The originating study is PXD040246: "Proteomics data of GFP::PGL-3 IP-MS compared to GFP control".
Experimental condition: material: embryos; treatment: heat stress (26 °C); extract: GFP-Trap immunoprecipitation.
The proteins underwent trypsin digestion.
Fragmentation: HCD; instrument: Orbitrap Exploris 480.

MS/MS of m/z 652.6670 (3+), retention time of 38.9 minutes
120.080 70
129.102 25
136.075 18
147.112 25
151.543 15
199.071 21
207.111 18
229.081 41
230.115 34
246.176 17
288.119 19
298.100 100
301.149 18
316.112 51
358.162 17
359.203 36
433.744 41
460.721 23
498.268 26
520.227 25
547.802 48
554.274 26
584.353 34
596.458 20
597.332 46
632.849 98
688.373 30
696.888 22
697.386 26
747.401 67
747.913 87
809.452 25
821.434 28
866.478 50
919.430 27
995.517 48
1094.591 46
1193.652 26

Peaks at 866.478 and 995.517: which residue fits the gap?
The distance between the peaks is 129.039, which fits the residue mass of glutamate (E), 129.043.

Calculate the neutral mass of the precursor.
Mass (neutral) 1954.979 Da, computed as (m/z − 1.00728) × 3.

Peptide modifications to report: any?
Yes. The peptide carries the following: acetylation on the N-terminus.

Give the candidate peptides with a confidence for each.
(+42.01)-GESFTQAVVEGPQPKPSR
Assignment confidence: 0.99

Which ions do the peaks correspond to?
359.203 is y3, 584.353 is y5, 809.452 is y7, 866.478 is y8, 433.744 is y8^2, 995.517 is y9, 498.268 is y9^2, 1094.591 is y10, 547.802 is y10^2, 1193.652 is y11, 597.332 is y11^2, 632.849 is y12^2, 696.888 is y13^2, 747.401 is y14^2, 229.081 is b2, 316.112 is b3, 688.373 is y13-NH3^2, 298.100 is b3-H2O, 288.119 is a3, 301.149 is internal-TQA, 120.080 is imm. F, 697.386 is y13^2 M+1